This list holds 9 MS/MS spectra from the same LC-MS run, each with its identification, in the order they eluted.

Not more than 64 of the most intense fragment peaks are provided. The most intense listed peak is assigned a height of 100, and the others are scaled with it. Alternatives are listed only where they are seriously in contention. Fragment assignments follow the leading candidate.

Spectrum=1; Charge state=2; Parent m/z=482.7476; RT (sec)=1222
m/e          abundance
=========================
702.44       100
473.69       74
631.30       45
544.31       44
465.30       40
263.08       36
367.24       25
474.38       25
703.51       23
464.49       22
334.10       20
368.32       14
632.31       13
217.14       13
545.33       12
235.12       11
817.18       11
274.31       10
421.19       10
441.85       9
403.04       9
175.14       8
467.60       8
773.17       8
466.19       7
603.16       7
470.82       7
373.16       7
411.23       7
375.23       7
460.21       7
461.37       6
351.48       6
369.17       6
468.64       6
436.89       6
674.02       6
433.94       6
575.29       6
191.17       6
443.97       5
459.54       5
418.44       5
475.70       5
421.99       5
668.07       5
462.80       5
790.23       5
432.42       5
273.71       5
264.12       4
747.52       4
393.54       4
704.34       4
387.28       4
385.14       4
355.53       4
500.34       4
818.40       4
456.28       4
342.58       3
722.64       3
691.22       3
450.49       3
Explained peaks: 175.14 [y(1) +R], 274.31 [y(2) +V], 373.16 [y(3) +V], 544.31 [y(5) +GN], 631.30 [y(6) +S], 702.44 [y(7) +A], 263.08 [b(2) +FD], 334.10 [b(3) +A], 421.19 [b(4) +S], 691.22 [b(7) +GNV], 460.21 [b(5)-18], 575.29 [b(6)-17], 235.12 [a(2)], 473.69 [parent-18^2], 545.33 [y(5) 13C], 632.31 [y(6) 13C], 703.51 [y(7) 13C]
Assignment: FDASGNVVR
ID confidence: almost certain
Modifications: none | From protein: Dihydrolipoamide acetyltransferase component of pyruvate dehydrogenase complex (Tb05.45E22.630, Q57Z16) | Observed mass: 963.481 Da

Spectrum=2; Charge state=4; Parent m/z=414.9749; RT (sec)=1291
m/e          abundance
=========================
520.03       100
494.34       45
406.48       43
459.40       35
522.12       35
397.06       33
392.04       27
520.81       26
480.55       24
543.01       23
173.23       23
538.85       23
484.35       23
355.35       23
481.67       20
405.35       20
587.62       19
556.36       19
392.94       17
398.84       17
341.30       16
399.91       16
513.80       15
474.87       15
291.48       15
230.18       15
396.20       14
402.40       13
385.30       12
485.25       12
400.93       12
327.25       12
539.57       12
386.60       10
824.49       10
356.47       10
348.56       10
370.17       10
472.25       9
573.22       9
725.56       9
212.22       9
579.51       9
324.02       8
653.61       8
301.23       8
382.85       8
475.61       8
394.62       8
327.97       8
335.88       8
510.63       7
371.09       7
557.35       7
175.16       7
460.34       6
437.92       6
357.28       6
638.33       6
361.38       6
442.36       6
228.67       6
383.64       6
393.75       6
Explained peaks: 459.40 [y(4)], 573.22 [y(5) +N], 335.88 [y(6)^2 +P], 474.87 [y(8)^2 +DY], 510.63 [y(9)^2 +A], 538.85 [y(10)^2 +G], 587.62 [y(11)^2 +P], 520.03 [y(14)^3 +DRL], 484.35 [b(4)], 638.33 [b(6) +PG], 355.35 [b(7)^2 +A], 824.49 [b(8) +D], 494.34 [b(9)^2 +Y], 543.01 [b(10)^2 +P], 442.36 [y(4)-17], 556.36 [y(5)-17], 460.34 [y(4) 13C], 557.35 [y(5)-17 13C]
Assignment: VDRLPGADYPNPSKK
ID confidence: almost certain
Modifications: none | From protein: ATP-dependent 6-phosphofructokinase (pfk, O15648) | Observed mass: 1655.870 Da

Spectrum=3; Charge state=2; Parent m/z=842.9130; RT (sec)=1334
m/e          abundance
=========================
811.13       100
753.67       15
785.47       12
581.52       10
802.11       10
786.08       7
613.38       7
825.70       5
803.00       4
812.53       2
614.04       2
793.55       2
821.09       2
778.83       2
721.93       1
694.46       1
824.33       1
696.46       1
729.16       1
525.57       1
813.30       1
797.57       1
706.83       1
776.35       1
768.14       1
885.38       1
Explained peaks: 613.38 [y(9)^2], 785.47 [y(12)^2 or y(6)-17]
Assignment: DKTDYIM[Oxidation]YNPRPR
ID confidence: highly likely
Modifications: oxidation on M7 | From protein: ATP-dependent 6-phosphofructokinase (pfk, O15648) | Observed mass: 1683.811 Da

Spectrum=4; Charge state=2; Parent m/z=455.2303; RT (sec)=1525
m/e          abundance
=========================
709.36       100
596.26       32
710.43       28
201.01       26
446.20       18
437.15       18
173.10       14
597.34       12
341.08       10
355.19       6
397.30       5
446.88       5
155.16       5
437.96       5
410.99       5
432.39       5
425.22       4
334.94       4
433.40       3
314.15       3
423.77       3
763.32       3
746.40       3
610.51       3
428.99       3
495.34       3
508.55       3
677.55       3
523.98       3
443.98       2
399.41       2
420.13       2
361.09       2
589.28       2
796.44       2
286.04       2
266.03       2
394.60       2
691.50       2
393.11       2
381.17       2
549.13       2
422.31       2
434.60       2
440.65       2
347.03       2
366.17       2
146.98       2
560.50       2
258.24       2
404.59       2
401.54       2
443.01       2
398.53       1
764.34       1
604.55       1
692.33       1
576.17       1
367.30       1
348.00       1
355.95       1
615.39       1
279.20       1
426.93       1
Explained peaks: 596.26 [y(5)], 709.36 [y(6) +I], 355.19 [y(6)^2], 201.01 [b(2) +AE], 314.15 [b(3) +I], 763.32 [b(7)], 173.10 [a(2)], 446.20 [parent-18^2], 597.34 [y(5) 13C], 710.43 [y(6) 13C], 764.34 [b(7) 13C]
Assignment: AEIFNGMK
ID confidence: almost certain
Modifications: none | From protein: Uncharacterized protein (Tb07.22O10.840, Q57XL0) | Observed mass: 908.446 Da

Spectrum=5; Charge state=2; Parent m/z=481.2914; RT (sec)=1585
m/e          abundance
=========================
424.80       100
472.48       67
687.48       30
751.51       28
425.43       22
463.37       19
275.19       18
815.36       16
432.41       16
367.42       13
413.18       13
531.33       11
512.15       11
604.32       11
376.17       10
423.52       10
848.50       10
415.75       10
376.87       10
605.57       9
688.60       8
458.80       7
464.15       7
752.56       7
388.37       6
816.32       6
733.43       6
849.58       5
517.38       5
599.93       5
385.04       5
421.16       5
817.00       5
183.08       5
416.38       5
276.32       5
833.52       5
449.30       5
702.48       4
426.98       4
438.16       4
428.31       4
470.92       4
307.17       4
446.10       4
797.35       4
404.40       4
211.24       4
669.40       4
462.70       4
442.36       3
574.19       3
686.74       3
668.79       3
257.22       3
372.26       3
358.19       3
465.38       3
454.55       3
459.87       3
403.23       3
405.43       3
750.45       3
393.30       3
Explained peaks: 275.19 [y(2) +KK], 404.40 [y(3) +E], 517.38 [y(4) +L], 604.32 [y(5) +S], 751.51 [y(6) +F], 376.17 [y(6)^2], 848.50 [y(7) +P], 424.80 [y(7)^2], 211.24 [b(2) +LP], 358.19 [b(3) +F], 687.48 [b(6) +SLE], 815.36 [b(7) +K], 257.22 [y(2)-18], 733.43 [y(6)-18], 367.42 [y(6)-18^2], 415.75 [y(7)-18^2], 669.40 [b(6)-18], 183.08 [a(2)], 472.48 [parent-18^2], 688.60 [b(6) 13C], 752.56 [y(6) 13C], 816.32 [b(7) 13C], 849.58 [y(7) 13C]
Assignment: LPFSLEKK
ID confidence: almost certain
Modifications: none | From protein: Aminopeptidase, putative (Tb10.61.1870, Q387N9) | Observed mass: 960.568 Da

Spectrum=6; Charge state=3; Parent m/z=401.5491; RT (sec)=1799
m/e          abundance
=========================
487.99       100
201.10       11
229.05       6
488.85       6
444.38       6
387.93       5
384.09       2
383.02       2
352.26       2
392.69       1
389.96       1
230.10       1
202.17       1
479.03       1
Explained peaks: 387.93 [y(6)^2], 444.38 [y(7)^2 +L], 487.99 [y(8)^2 +S], 229.05 [b(2) +DI], 201.10 [a(2)]
Assignment: DISLAEWGRR
ID confidence: highly likely
Modifications: none | From protein: Adenosylhomocysteinase (Tb11.01.1350, Q383X0) | Observed mass: 1201.625 Da

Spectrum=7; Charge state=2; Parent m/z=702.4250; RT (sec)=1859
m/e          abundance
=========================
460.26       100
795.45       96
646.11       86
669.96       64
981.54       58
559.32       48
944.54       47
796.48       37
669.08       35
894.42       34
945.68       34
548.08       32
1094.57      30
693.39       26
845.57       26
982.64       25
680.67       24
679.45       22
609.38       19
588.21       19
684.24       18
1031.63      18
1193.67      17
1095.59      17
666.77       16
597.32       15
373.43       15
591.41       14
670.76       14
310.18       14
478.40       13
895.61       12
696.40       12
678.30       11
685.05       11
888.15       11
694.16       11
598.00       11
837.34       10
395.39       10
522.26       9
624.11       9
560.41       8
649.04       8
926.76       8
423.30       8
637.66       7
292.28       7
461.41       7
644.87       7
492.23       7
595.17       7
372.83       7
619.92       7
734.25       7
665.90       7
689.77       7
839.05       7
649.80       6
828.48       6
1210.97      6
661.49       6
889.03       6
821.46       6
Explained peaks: 460.26 [y(4)], 559.32 [y(5) +V], 696.40 [y(6) +H], 795.45 [y(7) +V], 894.42 [y(8) +V], 981.54 [y(9) +S], 1094.57 [y(10) +L], 548.08 [y(10)^2], 1193.67 [y(11) +V], 597.32 [y(11)^2], 646.11 [y(12)^2 +P], 310.18 [b(3) +LPV], 423.30 [b(4) +L], 609.38 [b(6) +SV], 845.57 [b(8) +VH], 944.54 [b(9) +V], 1031.63 [b(10) +S], 292.28 [b(3)-18], 492.23 [b(5)-18], 591.41 [b(6)-18], 828.48 [b(8)-17], 395.39 [a(4)], 693.39 [parent-18^2], 461.41 [y(4) 13C], 560.41 [y(5) 13C], 796.48 [y(7) 13C], 895.61 [y(8) 13C], 945.68 [b(9) 13C], 982.64 [y(9) 13C], 1095.59 [y(10) 13C]
Assignment: LPVLSVVHVSPTR
ID confidence: almost certain
Modifications: none | From protein: RNasePH-like protein exosome-associated protein 1 Rrp42 homologue (TbEAP1, Q4GYW4) | Observed mass: 1402.835 Da

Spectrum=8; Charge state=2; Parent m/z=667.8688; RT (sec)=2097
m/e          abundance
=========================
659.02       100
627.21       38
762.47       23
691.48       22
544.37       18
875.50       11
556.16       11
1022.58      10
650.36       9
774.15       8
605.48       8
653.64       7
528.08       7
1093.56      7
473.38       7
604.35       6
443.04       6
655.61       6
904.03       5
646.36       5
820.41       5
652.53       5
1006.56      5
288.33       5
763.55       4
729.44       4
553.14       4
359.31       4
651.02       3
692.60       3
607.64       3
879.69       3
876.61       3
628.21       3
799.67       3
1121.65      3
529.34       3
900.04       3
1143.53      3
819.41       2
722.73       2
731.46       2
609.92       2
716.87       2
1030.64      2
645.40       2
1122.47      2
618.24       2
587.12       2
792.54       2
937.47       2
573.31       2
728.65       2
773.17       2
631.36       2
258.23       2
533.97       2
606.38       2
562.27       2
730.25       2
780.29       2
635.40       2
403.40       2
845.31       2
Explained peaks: 288.33 [y(2) +LR], 359.31 [y(3) +A], 473.38 [y(4) +N], 544.37 [y(5) +A], 691.48 [y(6) +F], 762.47 [y(7) +A], 875.50 [y(8) +I], 1022.58 [y(9) +M[Oxidation]], 1093.56 [y(10) +A], 556.16 [b(5)-17], 627.21 [b(6)-17], 1030.64 [b(10)-17], 1143.53 [b(11)-17], 659.02 [parent-18^2], 628.21 [b(6)-17 13C], 692.60 [y(6) 13C], 876.61 [y(8) 13C]
Assignment: QLAM[Oxidation]IAFANALR
ID confidence: almost certain
Modifications: oxidation on M4 | From protein: CCT-beta (Tb11.42.0003, Q386W9) | Observed mass: 1333.723 Da

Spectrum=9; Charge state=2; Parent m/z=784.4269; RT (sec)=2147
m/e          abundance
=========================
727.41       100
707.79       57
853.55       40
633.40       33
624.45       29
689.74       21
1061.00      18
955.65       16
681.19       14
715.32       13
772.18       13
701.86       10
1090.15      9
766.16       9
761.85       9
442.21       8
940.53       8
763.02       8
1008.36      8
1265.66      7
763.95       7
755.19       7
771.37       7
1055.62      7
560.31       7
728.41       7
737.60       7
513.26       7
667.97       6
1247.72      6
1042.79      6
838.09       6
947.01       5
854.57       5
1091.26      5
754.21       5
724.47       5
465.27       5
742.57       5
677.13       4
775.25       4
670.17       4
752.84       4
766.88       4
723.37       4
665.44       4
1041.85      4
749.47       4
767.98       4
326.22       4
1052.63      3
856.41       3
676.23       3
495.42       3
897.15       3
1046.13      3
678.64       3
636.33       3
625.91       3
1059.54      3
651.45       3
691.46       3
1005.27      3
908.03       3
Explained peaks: 560.31 [y(5)], 853.55 [y(8) +PPV], 940.53 [y(9) +S], 1055.62 [y(10) +D], 1265.66 [y(12) +PL], 633.40 [y(12)^2], 689.74 [y(13)^2 +L], 513.26 [b(4)], 715.32 [b(6) +DS], 442.21 [y(4)-17], 1247.72 [y(12)-18], 624.45 [y(12)-18^2], 854.57 [y(8) 13C]
Assignment: [Acetyl]-M[Oxidation]LPLDSPPVTQLAK
ID confidence: highly likely
Modifications: acetylation on the N-terminus and oxidation on M1 | From protein: aspartyl aminopeptidase (Tb03.3K10.500, Q57V45) | Observed mass: 1566.839 Da

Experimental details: Biological source: Trypanosoma brucei. Conditions of this sample: material: cell lysate; treatment: affinity pull-down with TbUMSBP2 bait; extract: high-salt eluate, SDS-PAGE gel band, tryptic digest. Digestion was done with trypsin. The mass spectrometer used was LTQ Orbitrap, with CID as the fragmentation method. Fragment tolerance: 0.5 m/z.